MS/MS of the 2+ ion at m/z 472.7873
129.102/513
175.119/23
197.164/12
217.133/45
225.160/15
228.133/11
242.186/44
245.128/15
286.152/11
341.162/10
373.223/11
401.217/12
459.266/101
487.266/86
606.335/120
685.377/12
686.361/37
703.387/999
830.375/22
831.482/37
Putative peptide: LKPFGVQR
Confidence: confident
Elemental formula: C44H73N13O10
Error: -0.3 ppm
Intensity explained: 69%
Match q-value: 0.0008
Observed mass: 943.560 Da
Order taken from the database: G5-Q7
Annotation:
703.387 y6
606.335 y5
459.266 y4
217.133 internal-PF-CO
242.186 b2
831.482 y7
686.361 y6-NH3
175.119 y1
245.128 internal-PF
225.160 b2-NH3
401.217 internal-PFGV
373.223 internal-KPF
228.133 internal-VQ
286.152 y2-NH3

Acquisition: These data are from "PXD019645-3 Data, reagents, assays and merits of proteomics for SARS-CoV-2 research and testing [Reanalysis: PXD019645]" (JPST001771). The sample: material: cells. Peptides were generated by digestion with trypsin. Measured on Orbitrap Fusion Lumos.